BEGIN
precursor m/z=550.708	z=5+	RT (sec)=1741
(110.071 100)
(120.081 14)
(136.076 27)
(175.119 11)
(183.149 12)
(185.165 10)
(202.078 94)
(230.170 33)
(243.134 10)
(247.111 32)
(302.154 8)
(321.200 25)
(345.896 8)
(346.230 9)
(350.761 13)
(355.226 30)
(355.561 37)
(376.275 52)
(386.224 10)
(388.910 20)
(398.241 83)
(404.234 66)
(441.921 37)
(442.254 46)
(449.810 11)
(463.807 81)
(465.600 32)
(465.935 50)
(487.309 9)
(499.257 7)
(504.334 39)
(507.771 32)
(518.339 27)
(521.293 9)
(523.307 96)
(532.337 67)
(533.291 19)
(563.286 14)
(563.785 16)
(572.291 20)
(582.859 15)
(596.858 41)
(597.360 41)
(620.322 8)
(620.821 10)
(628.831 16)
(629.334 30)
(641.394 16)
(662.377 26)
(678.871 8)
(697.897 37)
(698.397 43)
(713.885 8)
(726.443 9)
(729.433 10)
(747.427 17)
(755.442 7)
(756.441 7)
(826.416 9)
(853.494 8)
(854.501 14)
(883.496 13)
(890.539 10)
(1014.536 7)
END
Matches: {"[TMT6plex]-IK[TMT6plex]PEHEMAVIEMGANHQK[TMT6plex]": "99%"}
Calculated mass: 2748.5024 Da
Matched intensity: 66%
Measured neutral mass: 2748.504 Da
Peptide ends: one end was not made by the enzyme
Residues whose order the peaks leave open: I1-K2, P3-E4, G13-A14
Annotation: 376.275 -> y1 +K[TMT6plex], 504.334 -> y2 +Q, 641.394 -> y3 +H, 321.200 -> y3²⁺, 755.442 -> y4 +N, 883.496 -> y6 +GA, 442.254 -> y6²⁺, 1014.536 -> y7 +M, 507.771 -> y7²⁺, 572.291 -> y8²⁺ +E, 628.831 -> y9²⁺ +I, 713.885 -> y11²⁺ +AV, 350.761 -> b2²⁺ +[TMT6plex]-IK[TMT6plex], 463.807 -> b4²⁺ +PE, 532.337 -> b5²⁺ +H, 355.226 -> b5³⁺, 596.858 -> b6²⁺ +E, 398.241 -> b6³⁺, 662.377 -> b7²⁺ +M, 441.921 -> b7³⁺, 697.897 -> b8²⁺ +A, 465.600 -> b8³⁺, 747.427 -> b9²⁺ +V, 487.309 -> y2-NH3, 499.257 -> y7-NH3²⁺, 563.286 -> y8-H2O²⁺, 563.785 -> y8-NH3²⁺, 620.322 -> y9-NH3²⁺, 243.134 -> internal-IE, 302.154 -> internal-MAV, 110.071 -> H immonium, 230.170 -> intact tag, 355.561 -> b5³⁺ isotope, 465.935 -> b8³⁺ isotope, 597.360 -> b6²⁺ isotope, 620.821 -> y9-NH3²⁺ isotope, 698.397 -> b8²⁺ isotope

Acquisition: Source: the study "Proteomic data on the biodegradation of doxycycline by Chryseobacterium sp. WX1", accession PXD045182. Organism: Chryseobacterium sp. P567. Experimental condition: strain: WX1; material: cells; time: 24 h; medium: doxycycline degradation medium. The protein sample was treated with trypsin for digestion. Mass spectrometer: Orbitrap Exploris 480. Fragmentation method: HCD.